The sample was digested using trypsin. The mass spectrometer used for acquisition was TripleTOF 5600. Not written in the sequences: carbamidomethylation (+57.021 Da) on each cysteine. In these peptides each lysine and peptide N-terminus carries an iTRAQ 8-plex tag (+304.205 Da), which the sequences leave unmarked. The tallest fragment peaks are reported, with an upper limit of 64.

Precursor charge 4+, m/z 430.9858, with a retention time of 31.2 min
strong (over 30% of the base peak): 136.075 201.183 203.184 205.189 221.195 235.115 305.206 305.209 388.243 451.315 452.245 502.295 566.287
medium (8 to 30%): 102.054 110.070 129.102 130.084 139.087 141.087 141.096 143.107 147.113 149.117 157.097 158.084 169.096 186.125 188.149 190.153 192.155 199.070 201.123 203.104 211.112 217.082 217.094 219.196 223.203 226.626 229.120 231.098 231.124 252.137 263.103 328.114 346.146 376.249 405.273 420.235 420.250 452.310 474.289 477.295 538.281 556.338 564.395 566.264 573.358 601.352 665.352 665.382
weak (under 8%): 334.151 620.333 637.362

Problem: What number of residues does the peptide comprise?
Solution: The peptide has 9 residues.

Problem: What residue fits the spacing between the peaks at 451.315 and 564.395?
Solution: The separation is 113.080, consistent with leucine or isoleucine (L/I) at residue mass 113.084.

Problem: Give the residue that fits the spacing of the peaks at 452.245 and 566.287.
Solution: The observed gap, 114.042, agrees with the residue mass of asparagine (N), 114.043.

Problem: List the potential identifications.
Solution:
1) M[Oxidation]NVFDTELK	98%

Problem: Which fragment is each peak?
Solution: 102.054 [imm(E)], 305.209 [whole tag], 451.315 [y1], 452.245 [b1], 564.395 [y2], 566.287 [b2], 601.352 [b3-CH4SO], 637.362 [a3], 665.352 [b3]